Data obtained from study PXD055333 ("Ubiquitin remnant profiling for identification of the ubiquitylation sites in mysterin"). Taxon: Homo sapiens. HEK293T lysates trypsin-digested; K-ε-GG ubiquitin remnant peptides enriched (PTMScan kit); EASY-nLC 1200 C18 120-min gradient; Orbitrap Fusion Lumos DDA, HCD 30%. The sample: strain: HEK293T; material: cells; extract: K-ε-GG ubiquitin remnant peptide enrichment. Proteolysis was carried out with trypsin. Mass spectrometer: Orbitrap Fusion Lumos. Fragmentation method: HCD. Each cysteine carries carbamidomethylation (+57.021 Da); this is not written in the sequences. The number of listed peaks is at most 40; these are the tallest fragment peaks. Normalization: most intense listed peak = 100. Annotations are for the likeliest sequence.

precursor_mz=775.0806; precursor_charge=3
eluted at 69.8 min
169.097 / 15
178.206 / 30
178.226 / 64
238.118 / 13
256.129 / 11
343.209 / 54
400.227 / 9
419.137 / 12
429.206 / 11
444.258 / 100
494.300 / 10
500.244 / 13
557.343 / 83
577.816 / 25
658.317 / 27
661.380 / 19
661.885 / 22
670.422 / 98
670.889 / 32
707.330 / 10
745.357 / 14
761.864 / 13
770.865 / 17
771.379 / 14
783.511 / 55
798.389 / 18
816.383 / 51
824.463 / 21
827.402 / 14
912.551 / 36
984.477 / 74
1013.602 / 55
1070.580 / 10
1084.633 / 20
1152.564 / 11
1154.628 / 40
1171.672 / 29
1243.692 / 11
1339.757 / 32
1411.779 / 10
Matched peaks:
343.209	y(3) +PAR
444.258	y(4) +T
557.343	y(5) +L
670.422	y(6) +L
783.511	y(7) +I
912.551	y(8) +E
1013.602	y(9) +T
1084.633	y(10) +A
1171.672	y(11) +S
1339.757	y(13) +PA
429.206	b(3) +ADK[GG]
500.244	b(4) +A
658.317	b(6) +SA
745.357	b(7) +S
816.383	b(8) +A
984.477	b(10) +PA
1152.564	b(12) +PA
770.865	b(16)^2
827.402	b(17)^2 +I
1154.628	y(11)-NH3
577.816	y(11)-NH3^2
661.380	y(13)-H2O^2
824.463	y(17)-H2O^2
798.389	b(8)-H2O
761.864	b(16)-H2O^2
169.097	int. AP
238.118	int. SAP-H2O
256.129	int. SAP
661.885	y(13)-H2O^2 M+1
Possible identities:
  ADK[GG]ASASAPAPASATEILLTPAR (prob. 99%)
Mods: a diglycine remnant of ubiquitin on K3
Chemical formula: C99H167N29O35
Calculated monoisotopic mass: 2322.2179 Da
Precursor mass error: +0.9 ppm
Share of listed intensity explained: 82%
Cleavages seen: 15 of 22
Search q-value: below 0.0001
Protein match: Integral membrane protein 2C (ITM2C, Q9NQX7)
Protein positions: 18-40
Species: Homo sapiens
Precursor neutral mass: 2322.220 Da